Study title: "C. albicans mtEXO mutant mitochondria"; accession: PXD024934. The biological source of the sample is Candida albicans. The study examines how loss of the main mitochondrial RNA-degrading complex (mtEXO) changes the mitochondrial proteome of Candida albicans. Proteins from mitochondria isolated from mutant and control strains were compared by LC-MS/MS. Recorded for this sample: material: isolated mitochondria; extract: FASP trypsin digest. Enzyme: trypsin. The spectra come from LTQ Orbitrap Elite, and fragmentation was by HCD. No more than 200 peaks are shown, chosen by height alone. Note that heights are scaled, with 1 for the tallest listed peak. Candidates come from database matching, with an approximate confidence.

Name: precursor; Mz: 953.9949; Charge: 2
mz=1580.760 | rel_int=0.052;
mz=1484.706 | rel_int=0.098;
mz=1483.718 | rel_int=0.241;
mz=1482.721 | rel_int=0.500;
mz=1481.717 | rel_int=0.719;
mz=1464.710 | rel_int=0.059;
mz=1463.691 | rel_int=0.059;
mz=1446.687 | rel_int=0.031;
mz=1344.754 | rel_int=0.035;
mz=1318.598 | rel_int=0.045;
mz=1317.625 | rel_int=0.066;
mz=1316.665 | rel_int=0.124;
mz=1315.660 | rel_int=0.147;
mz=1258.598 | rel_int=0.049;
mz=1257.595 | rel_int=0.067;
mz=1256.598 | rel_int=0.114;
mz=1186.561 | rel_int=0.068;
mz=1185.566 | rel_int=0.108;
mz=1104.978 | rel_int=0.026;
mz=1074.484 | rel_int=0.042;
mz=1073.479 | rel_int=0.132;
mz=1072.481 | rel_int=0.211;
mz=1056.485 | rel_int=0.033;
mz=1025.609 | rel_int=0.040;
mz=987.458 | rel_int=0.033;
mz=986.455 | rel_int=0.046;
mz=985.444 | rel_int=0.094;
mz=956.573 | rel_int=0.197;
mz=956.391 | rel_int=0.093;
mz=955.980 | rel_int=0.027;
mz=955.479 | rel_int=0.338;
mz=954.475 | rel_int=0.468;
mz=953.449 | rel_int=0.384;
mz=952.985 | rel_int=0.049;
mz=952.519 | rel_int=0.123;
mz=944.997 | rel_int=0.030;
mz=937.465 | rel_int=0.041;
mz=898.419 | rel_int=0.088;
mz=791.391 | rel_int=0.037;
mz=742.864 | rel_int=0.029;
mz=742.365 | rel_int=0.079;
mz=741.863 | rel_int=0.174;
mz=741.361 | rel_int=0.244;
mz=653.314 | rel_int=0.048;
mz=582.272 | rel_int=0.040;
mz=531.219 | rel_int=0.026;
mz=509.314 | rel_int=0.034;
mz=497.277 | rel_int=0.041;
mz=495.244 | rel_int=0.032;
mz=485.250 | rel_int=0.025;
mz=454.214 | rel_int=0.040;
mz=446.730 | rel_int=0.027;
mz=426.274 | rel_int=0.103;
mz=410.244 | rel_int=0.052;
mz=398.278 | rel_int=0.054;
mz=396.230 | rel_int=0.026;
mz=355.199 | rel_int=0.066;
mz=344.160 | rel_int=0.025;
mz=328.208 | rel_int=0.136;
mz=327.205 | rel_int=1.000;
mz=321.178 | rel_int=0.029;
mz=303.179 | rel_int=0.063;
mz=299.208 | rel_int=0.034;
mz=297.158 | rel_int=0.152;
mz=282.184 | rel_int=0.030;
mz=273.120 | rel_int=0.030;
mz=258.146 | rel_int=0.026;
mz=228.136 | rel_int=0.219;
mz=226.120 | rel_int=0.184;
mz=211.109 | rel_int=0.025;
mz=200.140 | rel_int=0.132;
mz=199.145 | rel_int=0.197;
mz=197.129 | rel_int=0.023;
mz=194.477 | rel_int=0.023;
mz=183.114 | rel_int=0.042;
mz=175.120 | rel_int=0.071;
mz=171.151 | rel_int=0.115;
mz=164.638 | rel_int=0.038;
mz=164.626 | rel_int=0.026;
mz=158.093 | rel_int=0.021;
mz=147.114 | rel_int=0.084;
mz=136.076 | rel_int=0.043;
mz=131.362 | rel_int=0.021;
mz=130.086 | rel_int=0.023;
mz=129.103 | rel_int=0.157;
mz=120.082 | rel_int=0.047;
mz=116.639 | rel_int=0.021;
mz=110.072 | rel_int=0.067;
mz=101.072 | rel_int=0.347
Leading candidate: VVQVPQALSSGTSASSSSSK
Match probability: 99%
Mods: none; Elemental formula: C78H135N23O32; Mass error: +5.7 ppm; Intensity explained: 65%; Backbone bonds with an ion: 13 of 19; From protein: Uncharacterized protein (CAALFM_C105660CA, A0A1D8PDK7); Residues: 2-21; Protein's organism: Candida albicans; Residues whose order the peaks leave open: P5-Q6, G11-S13
Peak assignments: 101.072 imm Q, 129.103 y1-H2O, 130.086 y1-NH3, 147.114 y1, 171.151 a2, 197.129 internal VP, 199.145 b2, 200.140 internal VQ-CO, 226.120 internal PQ, 228.136 internal VQ, 297.158 internal PQA, 299.208 a3, 321.178 y3, 327.205 b3, 328.208 b3 iso1, 396.230 internal VPQA, 398.278 a4, 410.244 internal PQAL, 426.274 b4, 495.244 y5, 497.277 internal PQALS, 582.272 y6, 653.314 y7, 741.361 y16²⁺, 741.863 y16²⁺ iso1, 742.365 y16²⁺ iso2, 742.864 y16²⁺ iso3, 898.419 y10, 944.997 precursor-H2O²⁺, 985.444 y11, 986.455 y11 iso1, 987.458 y11 iso2, 1072.481 y12, 1073.479 y12 iso1, 1074.484 y12 iso2, 1185.566 y13, 1186.561 y13 iso1, 1256.598 y14, 1257.595 y14 iso1, 1258.598 y14 iso2, 1481.717 y16, 1482.721 y16 iso1, 1483.718 y16 iso2